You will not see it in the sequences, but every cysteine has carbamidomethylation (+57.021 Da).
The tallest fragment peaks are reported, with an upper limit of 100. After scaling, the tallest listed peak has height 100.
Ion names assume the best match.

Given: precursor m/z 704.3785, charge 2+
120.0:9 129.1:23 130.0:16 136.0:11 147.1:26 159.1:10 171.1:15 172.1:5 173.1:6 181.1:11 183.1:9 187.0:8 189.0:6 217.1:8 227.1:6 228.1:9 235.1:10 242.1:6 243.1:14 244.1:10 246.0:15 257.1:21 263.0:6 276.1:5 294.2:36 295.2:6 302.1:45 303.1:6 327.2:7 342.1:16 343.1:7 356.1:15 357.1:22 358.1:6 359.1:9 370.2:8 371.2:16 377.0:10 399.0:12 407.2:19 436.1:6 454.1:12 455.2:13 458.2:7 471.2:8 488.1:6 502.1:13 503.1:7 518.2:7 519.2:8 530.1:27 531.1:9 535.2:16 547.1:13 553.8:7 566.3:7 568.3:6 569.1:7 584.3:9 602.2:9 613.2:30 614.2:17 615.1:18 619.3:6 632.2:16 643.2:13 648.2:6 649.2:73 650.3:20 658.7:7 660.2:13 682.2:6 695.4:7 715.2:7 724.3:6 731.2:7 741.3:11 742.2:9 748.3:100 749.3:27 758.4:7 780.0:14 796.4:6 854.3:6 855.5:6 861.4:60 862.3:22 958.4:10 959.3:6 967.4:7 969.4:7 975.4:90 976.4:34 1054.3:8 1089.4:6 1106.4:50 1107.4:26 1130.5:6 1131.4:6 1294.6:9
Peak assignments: y1 +K 147.1; y2 +F 294.2; y3 +L 407.2; y4 +Q 535.2; y5 +N 649.2; y6 +V 748.3; y7 +L 861.4; y8 +N 975.4; y9 +M 1106.4; y9(2+) 553.8; y10(2+) +M 619.3; y11 +G 1294.6; b2 +LG 171.1; b3 +M 302.1; b5 +MN 547.1; b6 +L 660.2; y1-18 129.1; y2-18 276.1; y4-17 518.2; y8-17 958.4; y9-17 1089.4; b5-17 530.1; b6-17 643.2; b7-18 741.3; a5 519.2; y5-17 or a6 632.2; parent-18(2+) 695.4; immonium F 120.0; b5-17 13C 531.1; y5 13C 650.3; y6 13C 749.3; y7 13C 862.3; y8-17 13C 959.3; y8 13C 976.4; y9 13C 1107.4
Match: LGMMNLVNQLFK
Estimated probability: 99%
Alternatives: n/a
Formula: C63H106N16O16S2
Error: +0.7 ppm
Matched intensity: 58%
Source protein: PCI domain-containing protein 2 homolog (PCID2, Q9VTL1)
Protein positions: 164-175
Organism: Drosophila melanogaster
Stretches of unproven order: none

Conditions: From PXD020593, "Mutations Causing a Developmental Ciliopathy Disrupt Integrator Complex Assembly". The study's record names Drosophila melanogaster and Homo sapiens. Sample conditions: strain: S2. The protease here was trypsin. Which instrument? Orbitrap Fusion. Low-resolution MS/MS; allow 0.5 m/z on fragment masses.